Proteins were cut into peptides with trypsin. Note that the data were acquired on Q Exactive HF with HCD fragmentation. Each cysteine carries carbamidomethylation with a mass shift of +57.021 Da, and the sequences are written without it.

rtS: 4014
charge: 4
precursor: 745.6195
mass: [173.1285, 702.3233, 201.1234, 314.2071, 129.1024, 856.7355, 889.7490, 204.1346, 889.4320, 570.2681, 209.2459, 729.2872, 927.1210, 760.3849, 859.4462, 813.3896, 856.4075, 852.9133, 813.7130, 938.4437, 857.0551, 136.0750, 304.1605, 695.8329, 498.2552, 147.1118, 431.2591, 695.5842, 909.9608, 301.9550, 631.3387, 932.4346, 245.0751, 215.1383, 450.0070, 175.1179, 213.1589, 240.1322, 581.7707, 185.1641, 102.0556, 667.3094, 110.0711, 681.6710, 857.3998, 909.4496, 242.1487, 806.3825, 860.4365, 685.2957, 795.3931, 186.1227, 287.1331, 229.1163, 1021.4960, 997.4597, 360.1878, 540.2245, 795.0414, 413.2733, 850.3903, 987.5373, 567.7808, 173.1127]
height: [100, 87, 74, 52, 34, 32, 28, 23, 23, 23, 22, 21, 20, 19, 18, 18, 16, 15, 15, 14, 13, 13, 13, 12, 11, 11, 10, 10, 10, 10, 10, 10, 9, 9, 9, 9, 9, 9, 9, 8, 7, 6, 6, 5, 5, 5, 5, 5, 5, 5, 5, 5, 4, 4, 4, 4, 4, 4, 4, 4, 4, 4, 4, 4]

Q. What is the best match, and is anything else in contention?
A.
1. SILVEGHSDSHIDSASEVEKVEAENIGK [0.99]

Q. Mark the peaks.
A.
mz,ion
102.0556,immonium E
110.0711,immonium H
129.1024,y1-18
147.1118,y1
173.1285,a2
185.1641,int. LV-28
186.1227,y2-18
201.1234,b2
204.1346,y2
213.1589,int. LV
229.1163,int. VE
314.2071,b3
413.2733,b4
431.2591,y4
581.7707,b11^2
631.3387,y6
695.5842,y26^4
695.8329,b13^2
760.3849,y7
795.3931,y15^2
813.3896,y23^3
850.3903,b24^3
852.9133,y16^2
856.4075,y24^3
856.7355,y24^3 iso1
859.4462,y8
889.4320,y25^3
909.4496,y17^2
927.1210,y26^3
932.4346,b18^2
938.4437,b9
987.5373,y9
1021.4960,y19^2